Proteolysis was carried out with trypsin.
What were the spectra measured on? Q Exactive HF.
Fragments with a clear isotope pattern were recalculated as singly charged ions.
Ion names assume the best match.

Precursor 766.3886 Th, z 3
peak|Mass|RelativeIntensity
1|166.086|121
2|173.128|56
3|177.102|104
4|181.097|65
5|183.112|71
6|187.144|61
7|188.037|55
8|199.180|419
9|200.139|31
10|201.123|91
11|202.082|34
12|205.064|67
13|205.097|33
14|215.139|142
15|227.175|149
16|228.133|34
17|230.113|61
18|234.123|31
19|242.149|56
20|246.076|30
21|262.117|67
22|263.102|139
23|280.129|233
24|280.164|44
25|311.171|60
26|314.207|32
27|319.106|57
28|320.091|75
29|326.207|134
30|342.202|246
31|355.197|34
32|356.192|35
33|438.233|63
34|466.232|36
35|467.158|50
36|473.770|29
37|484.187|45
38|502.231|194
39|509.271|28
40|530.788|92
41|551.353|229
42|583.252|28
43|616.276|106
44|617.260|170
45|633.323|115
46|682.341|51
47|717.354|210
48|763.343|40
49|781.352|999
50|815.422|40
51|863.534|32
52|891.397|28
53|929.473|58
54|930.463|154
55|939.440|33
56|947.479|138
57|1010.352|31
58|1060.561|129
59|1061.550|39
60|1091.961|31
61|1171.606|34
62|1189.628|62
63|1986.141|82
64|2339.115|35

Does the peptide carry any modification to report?
Yes. Modification list: oxidation on M19.

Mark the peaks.
166.086: y1+; 280.129: y2+; 484.187: y4+; 583.252: y5+; 781.352: y7+; 227.175: b2+; 342.202: b3+; 633.323: b6+; 947.479: b9+; 1060.561: b10+; 262.117: y2-H2O+; 263.102: y2-NH3+; 467.158: y4-NH3+; 717.354: y7-CH4SO+; 763.343: y7-H2O+; 891.397: y8-H2O+; 815.422: b8-H2O+; 929.473: b9-H2O+; 930.463: b9-NH3+; 1171.606: b11-NH3+; 199.180: a2+; 314.207: a3+; 173.128: int. SL-CO; 177.102: int. FG-CO; 183.112: int. SL-H2O; 200.139: int. NL-CO; 201.123: int. SL; 202.082: int. SN; 205.064: int. GM[+15.9949]; 205.097: int. FG; 228.133: int. NL; 230.113: int. TQ; 242.149: int. LQ; 319.106: int. GM[+15.9949]N; 355.197: int. PTVG; 356.192: int. NLQ; 502.231: int. PTVGM[+15.9949]; 616.276: int. PTVGM[+15.9949]N

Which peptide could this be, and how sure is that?
LLDFGSLSNLQVTQPTVGM[+15.9949]NF (confidence 99%)

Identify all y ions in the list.
y1, y2, y4, y5 and y7.

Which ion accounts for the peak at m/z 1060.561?
The ion at m/z 1060.561 is b10+, corresponding to the first 10 residues (LLDFGSLSNL), charge 1+.